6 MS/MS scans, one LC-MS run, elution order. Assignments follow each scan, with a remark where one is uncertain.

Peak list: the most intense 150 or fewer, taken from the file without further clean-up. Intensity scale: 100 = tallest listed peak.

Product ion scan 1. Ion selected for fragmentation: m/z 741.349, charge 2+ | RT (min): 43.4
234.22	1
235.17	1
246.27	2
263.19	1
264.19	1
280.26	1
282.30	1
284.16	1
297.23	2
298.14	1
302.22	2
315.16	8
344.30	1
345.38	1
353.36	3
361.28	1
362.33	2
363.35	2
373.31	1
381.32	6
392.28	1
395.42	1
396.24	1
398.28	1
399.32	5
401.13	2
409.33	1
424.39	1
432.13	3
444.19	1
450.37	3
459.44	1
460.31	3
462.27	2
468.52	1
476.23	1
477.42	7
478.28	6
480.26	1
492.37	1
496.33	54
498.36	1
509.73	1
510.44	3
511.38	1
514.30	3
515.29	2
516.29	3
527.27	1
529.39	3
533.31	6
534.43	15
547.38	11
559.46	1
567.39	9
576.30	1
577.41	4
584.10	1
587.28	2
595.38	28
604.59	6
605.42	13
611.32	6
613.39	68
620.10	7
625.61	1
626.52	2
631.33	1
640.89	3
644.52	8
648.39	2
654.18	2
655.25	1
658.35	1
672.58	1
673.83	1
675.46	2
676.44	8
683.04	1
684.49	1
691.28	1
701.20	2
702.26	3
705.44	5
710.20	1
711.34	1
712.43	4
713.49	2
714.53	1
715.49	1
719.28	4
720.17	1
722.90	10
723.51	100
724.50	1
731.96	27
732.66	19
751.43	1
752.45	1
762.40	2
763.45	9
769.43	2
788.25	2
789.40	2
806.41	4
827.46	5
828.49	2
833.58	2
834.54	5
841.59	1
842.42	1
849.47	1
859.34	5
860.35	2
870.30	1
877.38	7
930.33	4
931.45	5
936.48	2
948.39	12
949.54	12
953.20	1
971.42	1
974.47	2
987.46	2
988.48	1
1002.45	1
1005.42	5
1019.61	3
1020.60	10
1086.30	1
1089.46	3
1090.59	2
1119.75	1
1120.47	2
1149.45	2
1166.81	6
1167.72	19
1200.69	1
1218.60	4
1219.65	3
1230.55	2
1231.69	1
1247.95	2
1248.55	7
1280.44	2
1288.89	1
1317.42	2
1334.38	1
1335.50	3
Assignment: NSIFADASAAGN[Deamidated]QSK
Chance of being right: 80%
Alternatives: NSIFADASAAGNQ[Deamidated]SK (confidence 20%)
These differ only in where the modification sits.
Taxon: Bacteroides thetaiotaomicron
Peak assignments, taking the likeliest candidate:
| m/z | ion |
|---|---|
| 477.42 | y4 |
| 534.43 | y5 |
| 605.42 | y6 |
| 676.44 | y7 |
| 763.45 | y8 |
| 834.54 | y9 |
| 1020.60 | y11 |
| 1167.72 | y12 |
| 640.89 | y13++ |
| 315.16 | b3 |
| 462.27 | b4 |
| 533.31 | b5 |
| 648.39 | b6 |
| 806.41 | b8 |
| 877.38 | b9 |
| 948.39 | b10 |
| 1248.55 | b13 |
| 460.31 | y4-NH3 |
| 732.66 | precursor-H2O++ |

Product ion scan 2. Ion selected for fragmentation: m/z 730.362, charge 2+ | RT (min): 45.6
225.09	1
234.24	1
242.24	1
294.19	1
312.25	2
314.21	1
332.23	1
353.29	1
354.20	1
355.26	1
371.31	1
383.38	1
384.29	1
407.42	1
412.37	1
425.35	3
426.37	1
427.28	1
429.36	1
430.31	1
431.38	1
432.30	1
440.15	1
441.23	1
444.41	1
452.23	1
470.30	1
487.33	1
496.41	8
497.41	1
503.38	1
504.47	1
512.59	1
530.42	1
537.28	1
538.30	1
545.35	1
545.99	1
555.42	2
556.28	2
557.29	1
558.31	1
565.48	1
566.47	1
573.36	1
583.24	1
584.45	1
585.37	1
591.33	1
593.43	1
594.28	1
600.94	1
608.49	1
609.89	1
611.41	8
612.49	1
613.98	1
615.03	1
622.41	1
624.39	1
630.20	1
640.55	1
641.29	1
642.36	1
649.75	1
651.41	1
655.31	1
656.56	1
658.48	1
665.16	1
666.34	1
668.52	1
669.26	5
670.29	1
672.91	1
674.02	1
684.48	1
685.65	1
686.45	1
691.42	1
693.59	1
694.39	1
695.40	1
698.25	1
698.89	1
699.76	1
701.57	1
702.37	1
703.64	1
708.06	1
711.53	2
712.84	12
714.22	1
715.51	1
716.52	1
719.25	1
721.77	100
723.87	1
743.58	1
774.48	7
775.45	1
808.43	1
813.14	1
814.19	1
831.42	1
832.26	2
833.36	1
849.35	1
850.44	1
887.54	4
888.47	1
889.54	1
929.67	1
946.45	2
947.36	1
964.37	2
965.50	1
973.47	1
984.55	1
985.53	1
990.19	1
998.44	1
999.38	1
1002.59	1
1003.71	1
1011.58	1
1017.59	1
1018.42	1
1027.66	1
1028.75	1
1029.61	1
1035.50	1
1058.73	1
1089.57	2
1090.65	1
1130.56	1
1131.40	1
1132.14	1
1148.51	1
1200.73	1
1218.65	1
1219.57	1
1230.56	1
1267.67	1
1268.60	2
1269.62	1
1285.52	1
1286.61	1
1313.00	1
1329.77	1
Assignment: QLESDIYN[Deamidated]AIHR
Chance of being right: 99%
Calculated mass: 1458.7103 Da | Order taken from the database: Q1-E3, S4-D5, I10-R12
Peak assignments:
| m/z | ion |
|---|---|
| 425.35 | y3 |
| 496.41 | y4 |
| 611.41 | y5 |
| 774.48 | y6 |
| 887.54 | y7 |
| 1089.57 | y9 |
| 556.28 | b5-NH3 |
| 669.26 | b6-NH3 |
| 721.77 | precursor-H2O++ |
| 426.37 | y3 M+1 |
| 497.41 | y4 M+1 |
| 557.29 | b5-NH3 M+1 |
| 612.49 | y5 M+1 |
| 670.29 | b6-NH3 M+1 |
| 775.45 | y6 M+1 |
| 888.47 | y7 M+1 |
| 1090.65 | y9 M+1 |

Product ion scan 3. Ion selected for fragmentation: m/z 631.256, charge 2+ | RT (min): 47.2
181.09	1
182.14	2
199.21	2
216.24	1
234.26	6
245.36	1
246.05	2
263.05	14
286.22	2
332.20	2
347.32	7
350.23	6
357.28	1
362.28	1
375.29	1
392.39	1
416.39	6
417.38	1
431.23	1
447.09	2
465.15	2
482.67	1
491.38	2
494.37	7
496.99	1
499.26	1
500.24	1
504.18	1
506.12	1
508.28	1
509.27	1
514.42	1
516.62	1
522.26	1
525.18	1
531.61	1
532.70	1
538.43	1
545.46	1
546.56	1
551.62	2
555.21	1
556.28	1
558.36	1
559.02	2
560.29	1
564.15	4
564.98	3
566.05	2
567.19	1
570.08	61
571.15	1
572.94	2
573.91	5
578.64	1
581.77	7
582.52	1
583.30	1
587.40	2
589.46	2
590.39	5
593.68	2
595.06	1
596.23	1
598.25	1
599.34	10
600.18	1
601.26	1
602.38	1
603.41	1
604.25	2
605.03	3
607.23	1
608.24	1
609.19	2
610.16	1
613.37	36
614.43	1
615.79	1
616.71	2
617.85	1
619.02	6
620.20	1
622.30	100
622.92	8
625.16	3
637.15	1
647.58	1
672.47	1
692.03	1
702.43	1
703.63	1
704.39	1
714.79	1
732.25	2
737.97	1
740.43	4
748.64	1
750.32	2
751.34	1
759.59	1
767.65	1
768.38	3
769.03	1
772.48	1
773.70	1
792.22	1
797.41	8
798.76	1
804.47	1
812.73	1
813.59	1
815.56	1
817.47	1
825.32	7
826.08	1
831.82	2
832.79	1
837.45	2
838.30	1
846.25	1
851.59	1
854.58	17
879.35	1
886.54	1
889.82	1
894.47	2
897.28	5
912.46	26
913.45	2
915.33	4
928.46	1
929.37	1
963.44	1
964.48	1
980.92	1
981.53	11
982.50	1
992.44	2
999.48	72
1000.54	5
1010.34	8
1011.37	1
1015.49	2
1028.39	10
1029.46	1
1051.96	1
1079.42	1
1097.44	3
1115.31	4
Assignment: DM[Oxidation]SN[Deamidated]GDMFLSK
Chance of being right: 99%
Calculated mass: 1260.5002 Da | Taxon: Bacteroides thetaiotaomicron | Order taken from the database: D6-M7
Peak assignments:
| m/z | ion |
|---|---|
| 234.26 | y2 |
| 347.32 | y3 |
| 494.37 | y4 |
| 740.43 | y6 |
| 797.41 | y7 |
| 912.46 | y8 |
| 999.48 | y9 |
| 573.91 | y10++ |
| 263.05 | b2 |
| 350.23 | b3 |
| 768.38 | b7 |
| 915.33 | b8 |
| 1028.39 | b9 |
| 1115.31 | b10 |
| 981.53 | y9-H2O |
| 246.05 | b2-NH3 |
| 332.20 | b3-H2O |
| 750.32 | b7-H2O |
| 897.28 | b8-H2O |
| 1010.34 | b9-H2O |
| 1097.44 | b10-H2O |
| 609.19 | a6 |
| 622.30 | precursor-H2O++ |
| 751.34 | b7-H2O M+1 |
| 913.45 | y8 M+1 |
| 982.50 | y9-H2O M+1 |
| 1000.54 | y9 M+1 |
| 1029.46 | b9 M+1 |

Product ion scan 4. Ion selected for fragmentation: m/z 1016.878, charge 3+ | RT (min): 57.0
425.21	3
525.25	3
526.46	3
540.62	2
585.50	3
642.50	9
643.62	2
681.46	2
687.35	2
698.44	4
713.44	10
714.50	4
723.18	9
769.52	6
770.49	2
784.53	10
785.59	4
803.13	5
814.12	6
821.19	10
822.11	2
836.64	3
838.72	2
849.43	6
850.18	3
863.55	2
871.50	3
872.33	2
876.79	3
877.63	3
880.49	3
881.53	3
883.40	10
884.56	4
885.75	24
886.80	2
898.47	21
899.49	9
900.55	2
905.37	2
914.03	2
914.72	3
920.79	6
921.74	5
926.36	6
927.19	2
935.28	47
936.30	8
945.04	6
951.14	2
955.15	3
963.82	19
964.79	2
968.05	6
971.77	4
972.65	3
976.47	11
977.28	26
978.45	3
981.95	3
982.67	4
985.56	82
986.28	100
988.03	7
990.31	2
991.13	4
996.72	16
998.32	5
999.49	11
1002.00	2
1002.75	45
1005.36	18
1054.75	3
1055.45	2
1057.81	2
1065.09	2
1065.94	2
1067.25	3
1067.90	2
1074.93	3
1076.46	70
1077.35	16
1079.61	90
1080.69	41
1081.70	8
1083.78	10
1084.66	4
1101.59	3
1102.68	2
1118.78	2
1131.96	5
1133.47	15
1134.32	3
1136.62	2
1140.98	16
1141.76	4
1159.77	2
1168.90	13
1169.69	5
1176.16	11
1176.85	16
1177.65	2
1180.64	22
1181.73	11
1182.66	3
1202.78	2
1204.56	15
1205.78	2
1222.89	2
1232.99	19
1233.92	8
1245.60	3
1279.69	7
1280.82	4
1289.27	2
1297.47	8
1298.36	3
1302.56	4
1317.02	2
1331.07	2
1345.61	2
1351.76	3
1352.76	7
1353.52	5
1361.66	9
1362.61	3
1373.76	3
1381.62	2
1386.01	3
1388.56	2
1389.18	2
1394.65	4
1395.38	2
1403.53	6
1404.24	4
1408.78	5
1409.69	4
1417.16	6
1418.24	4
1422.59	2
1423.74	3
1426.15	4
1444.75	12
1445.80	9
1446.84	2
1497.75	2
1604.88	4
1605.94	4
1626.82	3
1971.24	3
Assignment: AKQQELAEPQVEAPVEVTPVVAAPVTTPK, carrying a sodium ion in place of a proton (+21.982 Da) at an undetermined site
Chance of being right: 90%
Peak assignments:
| m/z | ion |
|---|---|
| 642.50 | y6 |
| 713.44 | y7 |
| 784.53 | y8 |
| 883.40 | y9 |
| 982.67 | y10 |
| 1079.61 | y11 |
| 1180.64 | y12 |
| 1279.69 | y13 |
| 1408.78 | y14 |
| 1604.88 | y16 |
| 803.13 | y16++ |
| 838.72 | y17++ |
| 914.03 | y18++ |
| 963.82 | y19++ |
| 1076.46 | y21++ |
| 1140.98 | y22++ |
| 1176.16 | y23++ |
| 1232.99 | y24++ |
| 1361.66 | y26++ |
| 698.44 | b6 |
| 769.52 | b7 |
| 898.47 | b8 |
| 1373.76 | b12 |
| 1444.75 | b13 |
| 723.18 | b13++ |
| 821.19 | b15++ |
| 885.75 | b16++ |
| 935.28 | b17++ |
| 985.56 | b18++ |
| 1083.78 | b20++ |
| 1133.47 | b21++ |
| 1168.90 | b22++ |
| 880.49 | b8-H2O |
| 976.47 | b18-H2O++ |
| 1204.56 | b11-H2O or b23++ |
| 643.62 | y6 M+1 |
| 714.50 | y7 M+1 |
| 770.49 | b7 M+1 |
| 785.59 | y8 M+1 |
| 884.56 | y9 M+1 |
| 899.49 | b8 M+1 |
| 1080.69 | y11 M+1 |
| 1181.73 | y12 M+1 |
| 1280.82 | y13 M+1 |
| 1409.69 | y14 M+1 |
| 1445.80 | b13 M+1 |
| 1605.94 | y16 M+1 |

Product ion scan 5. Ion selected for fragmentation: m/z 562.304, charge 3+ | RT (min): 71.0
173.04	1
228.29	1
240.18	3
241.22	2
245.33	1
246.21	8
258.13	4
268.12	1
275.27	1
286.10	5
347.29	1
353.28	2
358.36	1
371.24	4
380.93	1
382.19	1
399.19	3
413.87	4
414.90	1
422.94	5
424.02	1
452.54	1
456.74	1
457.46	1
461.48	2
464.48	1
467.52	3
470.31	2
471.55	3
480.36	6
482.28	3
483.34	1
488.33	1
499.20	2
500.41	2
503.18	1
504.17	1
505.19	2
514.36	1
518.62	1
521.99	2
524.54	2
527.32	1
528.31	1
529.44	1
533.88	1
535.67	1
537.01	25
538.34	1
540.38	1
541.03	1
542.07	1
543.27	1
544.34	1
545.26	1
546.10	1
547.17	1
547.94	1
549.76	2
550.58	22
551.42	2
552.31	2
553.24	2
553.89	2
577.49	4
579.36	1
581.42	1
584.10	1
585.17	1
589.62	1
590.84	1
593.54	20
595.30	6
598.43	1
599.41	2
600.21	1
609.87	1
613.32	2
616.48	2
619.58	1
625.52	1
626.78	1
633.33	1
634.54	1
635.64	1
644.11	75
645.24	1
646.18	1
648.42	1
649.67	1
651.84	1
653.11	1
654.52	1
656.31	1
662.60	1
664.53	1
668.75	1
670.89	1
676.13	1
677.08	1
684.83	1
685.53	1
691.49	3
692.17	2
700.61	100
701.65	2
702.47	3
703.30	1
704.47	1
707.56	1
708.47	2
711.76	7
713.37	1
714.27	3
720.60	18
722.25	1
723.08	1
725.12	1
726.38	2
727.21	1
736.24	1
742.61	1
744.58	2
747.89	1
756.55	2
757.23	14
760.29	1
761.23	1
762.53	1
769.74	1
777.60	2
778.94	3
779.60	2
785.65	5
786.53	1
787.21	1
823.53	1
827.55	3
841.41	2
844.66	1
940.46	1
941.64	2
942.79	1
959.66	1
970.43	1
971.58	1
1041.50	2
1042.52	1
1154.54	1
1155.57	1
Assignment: N[Deamidated]GILTLIDEPEKDVK
Chance of being right: 98%
Calculated mass: 1683.8931 Da | Order taken from the database: E9-D13, V14-K15
Peak assignments:
| m/z | ion |
|---|---|
| 246.21 | y2 |
| 422.94 | y7++ |
| 480.36 | y8++ |
| 537.01 | y9++ |
| 593.54 | y10++ |
| 644.11 | y11++ |
| 700.61 | y12++ |
| 757.23 | y13++ |
| 785.65 | y14++ |
| 286.10 | b3 |
| 399.19 | b4 |
| 613.32 | b6 |
| 841.41 | b8 |
| 720.60 | b13++ |
| 413.87 | y7-H2O++ |
| 691.49 | y12-H2O++ |
| 482.28 | b5-H2O |
| 595.30 | b6-H2O |
| 258.13 | a3 |
| 371.24 | a4 |
| 483.34 | b5-H2O M+1 |

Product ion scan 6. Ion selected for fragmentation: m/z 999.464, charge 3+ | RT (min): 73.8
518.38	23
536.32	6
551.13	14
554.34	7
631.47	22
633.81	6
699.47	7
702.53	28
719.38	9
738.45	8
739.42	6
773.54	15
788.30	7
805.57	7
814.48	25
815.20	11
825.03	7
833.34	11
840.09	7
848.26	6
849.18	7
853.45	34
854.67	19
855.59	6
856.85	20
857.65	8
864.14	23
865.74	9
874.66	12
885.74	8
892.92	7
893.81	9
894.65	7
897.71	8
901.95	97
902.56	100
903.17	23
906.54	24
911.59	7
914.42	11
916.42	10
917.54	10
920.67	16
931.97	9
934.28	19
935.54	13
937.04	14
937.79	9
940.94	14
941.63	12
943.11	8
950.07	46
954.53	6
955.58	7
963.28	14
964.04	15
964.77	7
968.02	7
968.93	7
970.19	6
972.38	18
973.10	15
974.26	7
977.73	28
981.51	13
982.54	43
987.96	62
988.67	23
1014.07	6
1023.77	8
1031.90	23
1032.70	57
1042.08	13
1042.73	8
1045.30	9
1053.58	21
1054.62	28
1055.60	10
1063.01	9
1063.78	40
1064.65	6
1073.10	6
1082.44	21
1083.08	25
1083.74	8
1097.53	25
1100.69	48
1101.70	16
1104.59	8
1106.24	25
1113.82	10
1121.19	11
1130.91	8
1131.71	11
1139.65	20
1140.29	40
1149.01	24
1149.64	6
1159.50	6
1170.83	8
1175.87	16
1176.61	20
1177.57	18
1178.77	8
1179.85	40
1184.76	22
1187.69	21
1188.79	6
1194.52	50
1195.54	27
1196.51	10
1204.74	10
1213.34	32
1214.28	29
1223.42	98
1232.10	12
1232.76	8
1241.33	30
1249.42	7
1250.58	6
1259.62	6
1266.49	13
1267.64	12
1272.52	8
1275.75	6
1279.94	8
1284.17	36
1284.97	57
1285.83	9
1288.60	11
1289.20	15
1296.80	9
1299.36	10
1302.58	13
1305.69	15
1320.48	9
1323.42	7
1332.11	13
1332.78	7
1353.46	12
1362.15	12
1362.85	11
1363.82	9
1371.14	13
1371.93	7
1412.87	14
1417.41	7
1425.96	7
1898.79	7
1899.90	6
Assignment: ATVQTAFNTPYPGPN[Deamidated]GIGGVTVDGNSSDMK
Chance of being right: 80%
Alternatives: ATVQTAFNTPYPGPNGIGGVTVDGN[Deamidated]SSDMK (confidence 10%); other (confidence 10%)
These differ only in where the modification sits.
Taxon: Bacteroides thetaiotaomicron
Peak assignments, taking the likeliest candidate:
| m/z | ion |
|---|---|
| 738.45 | y7 |
| 1053.58 | y10 |
| 1266.49 | y13 |
| 633.81 | y13++ |
| 825.03 | y17++ |
| 901.95 | y19++ |
| 1031.90 | y21++ |
| 1082.44 | y22++ |
| 1139.65 | y23++ |
| 1213.34 | y24++ |
| 1299.36 | y26++ |
| 1412.87 | y28++ |
| 719.38 | b7 |
| 833.34 | b8 |
| 1194.52 | b11 |
| 1302.58 | b27++ |
| 554.34 | b6-H2O |
| 916.42 | b9-H2O |
| 1176.61 | b11-H2O |
| 1014.07 | b21-H2O++ |
| 1063.78 | b22-H2O++ |
| 1149.64 | b24-H2O++ |
| 853.45 | y8 or y18++ |
| 934.28 | b9 or y9-H2O |
| 1177.57 | b11-H2O M+1 |
| 1195.54 | b11 M+1 |
| 1267.64 | y13 M+1 |

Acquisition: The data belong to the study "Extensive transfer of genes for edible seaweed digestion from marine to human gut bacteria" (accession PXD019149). Sample from Bacteroides thetaiotaomicron. Bacteroides thetaiotaomicron strain 3731 was grown on seaweed-derived carrageenan or galactose as the sole carbon source, in triplicate. Soluble, secreted and membrane proteomes were enriched and analysed by LC-MS/MS to find proteins used in seaweed polysaccharide degradation. Sample conditions: strain: 3731. For digestion, trypsin was used. Spectra were recorded on LTQ Orbitrap Classic using CID fragmentation. Fragment m/z values are accurate only to about 0.5.